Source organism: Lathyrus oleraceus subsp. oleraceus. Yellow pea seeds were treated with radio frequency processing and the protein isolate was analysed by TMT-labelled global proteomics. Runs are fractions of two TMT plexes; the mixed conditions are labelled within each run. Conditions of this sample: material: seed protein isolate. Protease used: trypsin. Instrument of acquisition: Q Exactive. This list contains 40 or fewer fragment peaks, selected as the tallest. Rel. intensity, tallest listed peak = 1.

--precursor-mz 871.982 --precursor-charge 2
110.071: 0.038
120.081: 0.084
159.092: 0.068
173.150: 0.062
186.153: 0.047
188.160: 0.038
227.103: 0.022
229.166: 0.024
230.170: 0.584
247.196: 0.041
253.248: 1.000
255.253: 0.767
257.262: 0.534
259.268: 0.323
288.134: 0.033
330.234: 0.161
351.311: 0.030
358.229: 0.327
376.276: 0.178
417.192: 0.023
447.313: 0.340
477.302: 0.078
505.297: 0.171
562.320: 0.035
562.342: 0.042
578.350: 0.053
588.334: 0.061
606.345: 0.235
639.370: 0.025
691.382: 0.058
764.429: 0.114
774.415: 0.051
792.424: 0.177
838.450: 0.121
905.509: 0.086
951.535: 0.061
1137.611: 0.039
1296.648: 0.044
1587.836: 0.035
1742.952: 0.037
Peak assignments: y(1) +K(+229.16) (376.276), y(2) +A (447.313), y(3) +D (562.342), y(4) +E (691.382), y(5) +F (838.450), y(6) +I (951.535), y(7) +W (1137.611), b(1) +(+229.16)-Q (358.229), b(2) +F (505.297), b(3) +T (606.345), b(4) +W (792.424), b(5) +I (905.509), b(8) +FED (1296.648), b(3)-H2O (588.334), b(4)-H2O (774.415), a(1) (330.234), a(2) (477.302), a(3) (578.350), a(4) (764.429), prec (1742.952), imm F (120.081), imm W (159.092), whole tag (230.170)
Interpretation: (+229.16)-QFTWIFEDAK(+229.16)
Estimated confidence: near certain
Mods: a TMT 6/10/11-plex tag on the N-terminus and a TMT 6/10/11-plex tag on K10 | Elemental formula: C78[13C]8H125N15[15N]2O21 | Stretches of unproven order: none